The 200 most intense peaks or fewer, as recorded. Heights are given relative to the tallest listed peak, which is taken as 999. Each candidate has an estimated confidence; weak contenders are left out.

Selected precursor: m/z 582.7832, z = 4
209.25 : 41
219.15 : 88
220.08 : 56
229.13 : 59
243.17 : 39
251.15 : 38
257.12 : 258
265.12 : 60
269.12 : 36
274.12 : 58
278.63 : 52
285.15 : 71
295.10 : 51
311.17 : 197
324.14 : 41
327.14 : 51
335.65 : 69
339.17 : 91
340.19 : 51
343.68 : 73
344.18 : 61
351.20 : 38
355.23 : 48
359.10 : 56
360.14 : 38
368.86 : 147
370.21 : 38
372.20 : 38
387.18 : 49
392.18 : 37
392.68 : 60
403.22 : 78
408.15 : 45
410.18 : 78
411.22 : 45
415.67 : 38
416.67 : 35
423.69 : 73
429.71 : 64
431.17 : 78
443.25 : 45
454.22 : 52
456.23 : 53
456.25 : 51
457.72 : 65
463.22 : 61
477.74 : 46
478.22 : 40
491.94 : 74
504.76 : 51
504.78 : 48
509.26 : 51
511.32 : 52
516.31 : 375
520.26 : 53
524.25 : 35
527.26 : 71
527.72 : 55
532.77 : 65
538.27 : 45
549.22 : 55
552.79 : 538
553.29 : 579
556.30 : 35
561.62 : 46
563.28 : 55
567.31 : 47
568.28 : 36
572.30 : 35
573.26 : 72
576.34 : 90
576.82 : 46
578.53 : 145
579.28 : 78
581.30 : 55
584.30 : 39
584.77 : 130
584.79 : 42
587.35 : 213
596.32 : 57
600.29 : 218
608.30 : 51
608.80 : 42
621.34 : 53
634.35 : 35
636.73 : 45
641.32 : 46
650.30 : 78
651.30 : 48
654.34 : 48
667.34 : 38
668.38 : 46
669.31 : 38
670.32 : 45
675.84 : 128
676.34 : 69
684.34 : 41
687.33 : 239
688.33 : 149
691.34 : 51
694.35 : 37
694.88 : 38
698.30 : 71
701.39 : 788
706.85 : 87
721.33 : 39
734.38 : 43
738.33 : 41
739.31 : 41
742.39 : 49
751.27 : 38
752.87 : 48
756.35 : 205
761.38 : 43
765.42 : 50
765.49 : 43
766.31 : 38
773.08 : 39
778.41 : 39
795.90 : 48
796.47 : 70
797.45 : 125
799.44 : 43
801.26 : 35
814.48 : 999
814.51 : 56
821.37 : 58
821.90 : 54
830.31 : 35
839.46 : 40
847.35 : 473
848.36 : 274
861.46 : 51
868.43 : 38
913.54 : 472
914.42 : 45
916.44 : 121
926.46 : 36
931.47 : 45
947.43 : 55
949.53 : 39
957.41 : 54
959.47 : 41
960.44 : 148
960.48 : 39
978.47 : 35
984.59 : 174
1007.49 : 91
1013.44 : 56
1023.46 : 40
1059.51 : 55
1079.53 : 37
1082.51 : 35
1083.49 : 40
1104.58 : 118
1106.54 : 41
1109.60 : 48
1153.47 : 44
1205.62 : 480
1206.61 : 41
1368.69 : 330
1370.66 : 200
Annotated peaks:
ion	m/z
y9	1104.58
y9^2	552.79
y9^3	368.86
y10	1205.62
y11	1368.69
b4	600.29
b5	687.33
b6	847.35
b7	960.44
y2-17	243.17
y7-17	861.46
y11-18^2	675.84
b3-17	454.22
b5-18	669.31
b5-17^2	335.65
b6-17^2	415.67
b17-18^2	1082.51
a3	443.25
a4	572.30
precursor-17^4	578.53
y9^2 iso1	553.29
b5 iso1	688.33
b6 iso1	848.36
y10 iso1	1206.61
Assignment: QRWESC(+57.02)IYTPEAERDFLK
Probability: 0.90
Molecular formula: C103H154N28O32S | Bonds covered: 6 of 17 | Residues the ladder does not order: Q1-E4, P10-K18

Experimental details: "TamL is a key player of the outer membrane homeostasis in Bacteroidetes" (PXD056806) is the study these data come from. The sample derives from Flavobacterium johnsoniae. Experimental condition: medium: CYE medium. Cleavage enzyme: trypsin. Instrument | timsTOF Pro.